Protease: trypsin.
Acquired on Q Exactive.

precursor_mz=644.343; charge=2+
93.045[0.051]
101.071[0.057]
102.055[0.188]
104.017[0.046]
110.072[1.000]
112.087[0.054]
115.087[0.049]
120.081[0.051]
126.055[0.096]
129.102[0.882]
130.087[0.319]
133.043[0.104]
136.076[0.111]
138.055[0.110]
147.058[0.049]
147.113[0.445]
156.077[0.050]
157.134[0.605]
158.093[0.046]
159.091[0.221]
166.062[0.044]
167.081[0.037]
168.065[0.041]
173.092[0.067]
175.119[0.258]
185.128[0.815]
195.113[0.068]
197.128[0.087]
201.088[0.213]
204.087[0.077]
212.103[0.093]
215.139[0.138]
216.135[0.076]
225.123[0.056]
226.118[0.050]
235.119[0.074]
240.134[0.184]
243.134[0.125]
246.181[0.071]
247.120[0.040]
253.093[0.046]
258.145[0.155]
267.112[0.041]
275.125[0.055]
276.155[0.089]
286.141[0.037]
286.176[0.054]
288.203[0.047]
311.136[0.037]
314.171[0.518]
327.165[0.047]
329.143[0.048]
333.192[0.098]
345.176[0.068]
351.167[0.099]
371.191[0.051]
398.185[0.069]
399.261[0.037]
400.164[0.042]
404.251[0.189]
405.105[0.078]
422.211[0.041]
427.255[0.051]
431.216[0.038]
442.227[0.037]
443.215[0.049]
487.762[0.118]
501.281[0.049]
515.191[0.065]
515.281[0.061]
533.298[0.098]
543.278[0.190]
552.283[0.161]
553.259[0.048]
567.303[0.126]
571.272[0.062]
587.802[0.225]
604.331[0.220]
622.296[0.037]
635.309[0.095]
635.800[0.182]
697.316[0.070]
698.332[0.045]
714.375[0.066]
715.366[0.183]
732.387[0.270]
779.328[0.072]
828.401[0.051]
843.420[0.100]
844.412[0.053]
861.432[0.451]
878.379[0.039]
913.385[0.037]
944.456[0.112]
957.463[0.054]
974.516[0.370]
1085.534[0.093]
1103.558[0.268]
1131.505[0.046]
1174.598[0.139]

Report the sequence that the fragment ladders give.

The uncharged mass of the precursor at m/z 644.343 (2+) is 1286.671 Da.

The y series is read from the C-terminus and starts from water plus a proton (19.018):
y1 147.113: +128.095 = K
y2 276.155: +129.042 = E
y3 404.251: +128.096 = K
y4 533.298: +129.047 = E
y5 604.331: +71.033 = A
y6 732.387: +128.056 = Q
y7 861.432: +129.045 = E
y8 974.516: +113.084 = L/I
y9 1103.558: +129.042 = E
y10 1174.598: +71.040 = A
MH+ minus the last y ion: 113.08 = L/I

Reading from the N-terminal end, the b series starts at a proton (1.007):
b2 185.128: +184.121 = perhaps A + L/I (order unknown)
b3 314.171: +129.043 = E
b4 427.255: +113.084 = L/I

Spectrum assigned to LAELEQAEKEK (calc. 1286.672 Da). The steps do not tell L from I, so the letters chosen there are not shown by the ladders.

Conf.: 99%
Explained peaks: y1-H2O+ = 129.102, b2+ = 185.128, a2+ = 157.134, b3+ = 314.171, y7+ = 861.432, y1+ = 147.113, y8+ = 974.516, y1-NH3+ = 130.087, y6+ = 732.387, y9+ = 1103.558, y10++ = 587.802, y5+ = 604.331, int(AE) = 201.088, y9-H2O++ = 543.278, y3+ = 404.251, imm(E) = 102.055, y6-NH3+ = 715.366, y9++ = 552.283, y2-H2O+ = 258.145, y10+ = 1174.598, int(EL-CO) = 215.139, int(EL) = 243.134, y8++ = 487.762, y7-H2O+ = 843.420, y4+ = 533.298, y2+ = 276.155, int(AE-CO) = 173.092, y6-H2O+ = 714.375, y4-H2O+ = 515.281, imm(Q) = 101.071, int(EL-H2O) = 225.123, a3+ = 286.176, y7-NH3+ = 844.412, int(LEQ) = 371.191, b4+ = 427.255, int(AELE) = 443.215, int(EQA) = 329.143, y7-H2O++ = 422.211, y7++ = 431.216, a4+ = 399.261, int(EQA-H2O) = 311.136, int(LEQA) = 442.227